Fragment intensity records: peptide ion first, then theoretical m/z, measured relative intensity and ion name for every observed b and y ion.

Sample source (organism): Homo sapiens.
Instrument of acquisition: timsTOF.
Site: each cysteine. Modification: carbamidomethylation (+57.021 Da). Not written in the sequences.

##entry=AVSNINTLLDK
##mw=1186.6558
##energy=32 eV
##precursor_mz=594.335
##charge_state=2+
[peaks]
262.14,22% (y2)
372.19,11% (b4)
375.22,29% (y3)
485.27,25% (b5)
488.31,13% (y4)
589.36,24% (y5)
700.36,12% (b7)
703.40,100% (y6)
813.45,9% (b8)
816.48,43% (y7)
930.53,12% (y8)
1017.56,25% (y9)
1116.63,10% (y10)

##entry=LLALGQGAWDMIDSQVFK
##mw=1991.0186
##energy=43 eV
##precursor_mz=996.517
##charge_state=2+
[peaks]
294.18,21% (y2)
298.21,74% (b3)
393.25,38% (y3)
411.30,34% (b4)
468.32,99% (b5)
596.38,50% (b6)
608.34,100% (y5)
653.40,28% (b7)
723.37,21% (y6)
724.44,67% (b8)
836.45,86% (y7)
910.51,35% (b9)
967.49,64% (y8)
1025.54,42% (b10)
1082.52,93% (y9)
1156.58,23% (b11)
1268.60,23% (y10)
1339.64,21% (y11)
1384.69,32% (b13)
1396.66,38% (y12)
1524.72,26% (y13)
1581.74,48% (y14)

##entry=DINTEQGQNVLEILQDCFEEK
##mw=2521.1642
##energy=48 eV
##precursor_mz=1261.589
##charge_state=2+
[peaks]
405.20,31% (y3)
573.25,28% (b5)
701.31,67% (b6)
712.30,47% (y5)
827.32,72% (y6)
886.39,53% (b8)
955.38,81% (y7)
1000.43,44% (b9)
1068.47,100% (y8)
1099.50,22% (b10)
1212.59,26% (b11)
1310.59,39% (y10)
1341.63,37% (b12)
1423.68,40% (y11)
1454.71,51% (b13)
1695.85,51% (b15)

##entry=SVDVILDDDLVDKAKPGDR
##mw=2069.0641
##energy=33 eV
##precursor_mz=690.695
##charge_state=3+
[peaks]
302.13,32% (b3)
401.20,50% (b4)
443.74,34% (y8^2)
444.22,38% (y4)
493.27,74% (y9^2)
514.29,14% (b5)
549.82,37% (y10^2)
572.32,37% (y5)
607.33,54% (y11^2)
643.35,54% (y6)
664.84,36% (y12^2)
722.36,56% (y13^2)
771.45,36% (y7)
778.90,100% (y14^2)
835.44,68% (y15^2)
884.98,29% (y16^2)
886.47,11% (y8)
942.49,40% (y17^2)
948.48,34% (b18^2)
985.54,21% (y9)